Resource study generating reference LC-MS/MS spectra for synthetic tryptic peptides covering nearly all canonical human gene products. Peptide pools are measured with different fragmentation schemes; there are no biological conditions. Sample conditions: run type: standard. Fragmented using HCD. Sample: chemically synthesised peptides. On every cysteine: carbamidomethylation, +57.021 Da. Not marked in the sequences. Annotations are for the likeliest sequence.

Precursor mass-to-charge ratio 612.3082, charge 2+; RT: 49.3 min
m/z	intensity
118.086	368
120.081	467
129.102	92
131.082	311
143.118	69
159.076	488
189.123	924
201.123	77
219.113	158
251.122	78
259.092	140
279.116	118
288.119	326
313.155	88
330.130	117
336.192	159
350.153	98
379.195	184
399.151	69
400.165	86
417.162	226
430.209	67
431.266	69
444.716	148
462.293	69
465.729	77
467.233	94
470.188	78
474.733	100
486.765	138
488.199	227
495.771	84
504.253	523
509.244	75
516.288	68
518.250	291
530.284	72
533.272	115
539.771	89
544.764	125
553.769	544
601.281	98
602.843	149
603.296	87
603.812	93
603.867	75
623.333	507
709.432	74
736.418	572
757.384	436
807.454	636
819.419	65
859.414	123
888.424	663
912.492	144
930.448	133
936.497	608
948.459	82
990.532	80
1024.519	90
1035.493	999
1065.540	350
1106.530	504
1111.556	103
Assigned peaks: y1 118.086; immonium F 120.081; a2 131.082; b2 159.076; y2 189.123; internal FA 219.113; internal MF-CO 251.122; internal EE 259.092; internal MF 279.116; b3 288.119; internal AEE 330.130; y3 336.192; internal MFA 350.153; b7^2+ 379.195; b4-H2O 399.151; b4 417.162; b8^2+ 444.716; y4 467.233; b5-H2O 470.188; b5 488.199; b9-H2O^2+ 509.244; b9^2+ 518.250; y9^2+ 533.272; b10-H2O^2+ 544.764; b10^2+ 553.769; b6 601.281; y5 623.333; y6 736.418; b7 757.384; y7 807.454; b8 888.424; y8 936.497; b9 1035.493; y9 1065.540; b10 1106.530
ID: SAEEALRMFAV, almost certain
Calculated monoisotopic mass: 1222.6016 Da; Precursor error: +0.2 ppm; Explained intensity: 79%; Cleavages seen: 9 of 10; Order not fixed by the main ion series: S1-A2